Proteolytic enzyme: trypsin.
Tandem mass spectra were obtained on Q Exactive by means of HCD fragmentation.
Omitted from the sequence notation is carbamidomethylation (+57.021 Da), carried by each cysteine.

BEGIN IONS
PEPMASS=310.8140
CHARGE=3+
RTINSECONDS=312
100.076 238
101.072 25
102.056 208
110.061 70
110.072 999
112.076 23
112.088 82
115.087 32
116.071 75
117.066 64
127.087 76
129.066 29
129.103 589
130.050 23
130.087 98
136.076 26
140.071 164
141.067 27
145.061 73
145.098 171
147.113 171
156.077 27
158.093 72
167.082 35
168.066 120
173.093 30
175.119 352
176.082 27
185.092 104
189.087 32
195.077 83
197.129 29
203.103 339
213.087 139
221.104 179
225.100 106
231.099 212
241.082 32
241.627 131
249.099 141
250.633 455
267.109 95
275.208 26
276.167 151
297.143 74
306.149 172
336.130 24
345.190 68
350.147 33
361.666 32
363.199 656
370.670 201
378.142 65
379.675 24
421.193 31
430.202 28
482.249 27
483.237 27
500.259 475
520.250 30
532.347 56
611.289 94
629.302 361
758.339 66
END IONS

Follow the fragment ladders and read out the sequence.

For the precursor at m/z 310.8140 in charge state 3+, the neutral mass is 929.420 Da.

y ladder, read from the C-terminal end, beginning with water plus a proton (19.018):
y1 175.119: +156.101 = R
y2 276.167: +101.048 = T
y3 363.199: +87.032 = S
y4 500.259: +137.060 = H
y5 629.302: +129.043 = E
y6 758.339: +129.037 = E
Step from the last y ion to MH+: 172.09 = a gap that could be A + T

The steps fix {172.09}EEHSTR, where a mass stands for residues that they leave open.

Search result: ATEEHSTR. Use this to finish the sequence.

Gap 172.09 -> AT (172.085)
Total: 929.420 Da calculated, 929.420 Da from the precursor.

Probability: 99%
Peaks accounted for: 102.056 imm. E | 110.072 imm. H | 112.088 imm. R-NH3 | 145.098 a2 | 158.093 y1-NH3 | 173.093 b2 | 175.119 y1 | 189.087 internal ST | 203.103 internal TE-CO | 213.087 internal TE-H2O | 225.100 internal HS | 231.099 internal TE | 241.627 y4-H2O^2 | 249.099 internal EH-H2O | 250.633 y4^2 | 267.109 internal EH | 276.167 y2 | 306.149 y5-H2O^2 | 345.190 y3-H2O | 363.199 y3 | 370.670 y6-H2O^2 | 379.675 y6^2 | 421.193 y7-H2O^2 | 430.202 y7^2 | 482.249 y4-H2O | 483.237 y4-NH3 | 500.259 y4 | 611.289 y5-H2O | 629.302 y5 | 758.339 y6